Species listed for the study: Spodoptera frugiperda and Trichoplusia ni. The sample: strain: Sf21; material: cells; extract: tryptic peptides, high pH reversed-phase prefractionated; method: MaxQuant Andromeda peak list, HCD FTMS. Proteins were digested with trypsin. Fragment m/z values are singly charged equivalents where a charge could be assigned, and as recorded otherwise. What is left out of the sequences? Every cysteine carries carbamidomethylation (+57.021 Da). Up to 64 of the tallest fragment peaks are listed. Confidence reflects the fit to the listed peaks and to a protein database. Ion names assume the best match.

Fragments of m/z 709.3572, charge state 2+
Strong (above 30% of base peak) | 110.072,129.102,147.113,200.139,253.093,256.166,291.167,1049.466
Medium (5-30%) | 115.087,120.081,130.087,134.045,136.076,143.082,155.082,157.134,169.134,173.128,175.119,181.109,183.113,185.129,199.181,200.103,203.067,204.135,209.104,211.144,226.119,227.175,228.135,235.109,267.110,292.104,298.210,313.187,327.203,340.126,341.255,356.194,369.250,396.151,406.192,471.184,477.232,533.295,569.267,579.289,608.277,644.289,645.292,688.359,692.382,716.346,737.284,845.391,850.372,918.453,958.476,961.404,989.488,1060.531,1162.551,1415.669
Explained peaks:
- H immonium, 110.072
- b3, 256.166
- y9, 1049.466
- b2, 143.082
- y4, 471.184
- y6, 737.284
- y10, 1162.551
- a2, 115.087
- y7, 850.372
- b4, 369.250
- y8-17, 961.404
- y1, 134.045
- a4, 341.255
- EHE internal, 396.151
- LAQ internal, 313.187
Peptide matches:
1) AALLAQLHEHEAD (prob. 99%)
Monoisotopic mass: 1416.6997 Da | Bond coverage: 7 of 12 | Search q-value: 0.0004 | Observed mass: 1416.700 Da | Order not fixed by the main ion series: A5-Q6, H8-E9, H10-A12